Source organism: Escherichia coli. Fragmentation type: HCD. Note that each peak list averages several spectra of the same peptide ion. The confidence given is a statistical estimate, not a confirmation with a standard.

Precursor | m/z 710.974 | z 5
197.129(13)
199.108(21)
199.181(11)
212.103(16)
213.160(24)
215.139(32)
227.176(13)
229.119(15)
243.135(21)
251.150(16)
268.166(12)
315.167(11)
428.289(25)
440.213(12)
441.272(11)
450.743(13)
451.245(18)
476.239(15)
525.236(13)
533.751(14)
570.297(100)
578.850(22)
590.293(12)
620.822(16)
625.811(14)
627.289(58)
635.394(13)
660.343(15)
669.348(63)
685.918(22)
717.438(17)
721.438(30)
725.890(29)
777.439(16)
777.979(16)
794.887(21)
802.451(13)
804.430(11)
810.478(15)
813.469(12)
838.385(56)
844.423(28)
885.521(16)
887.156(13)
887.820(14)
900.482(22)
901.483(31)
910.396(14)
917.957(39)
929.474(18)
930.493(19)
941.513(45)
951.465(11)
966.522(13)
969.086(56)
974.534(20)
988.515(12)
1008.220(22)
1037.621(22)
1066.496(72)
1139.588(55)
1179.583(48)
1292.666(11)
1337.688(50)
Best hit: GEAN[Deamidated]GVTVYDDFAHHPTAILATLAALRGKVGGTAR
Certainty: strong, 90%
Modified residues: deamidation on N4; Formula: C156H248N46O49; Monoisotopic mass: 3549.8328 Da; Share of listed intensity explained: 19%; Backbone bonds with an ion: 12 of 34; Protein: UDP-N-acetylmuramate--L-alanyl-gamma-D-glutamyl-meso-2,6-diaminoheptandioate ligase (mpl, P37773); Residues: 319-353; Organism: Escherichia coli
Fragment assignments: 578.850 y12^2+, 635.394 y13^2+ +L, 685.918 y14^2+ +T, 721.438 y15^2+ +A, 777.979 y16^2+ +L, 969.086 y20^2+, 1037.621 y21^2+ +H, 810.478 y24^3+ +FAH, 887.156 y26^3+ +DD, 941.513 y27^3+ +Y, 974.534 y28^3+ +V, 1008.220 y29^3+ +T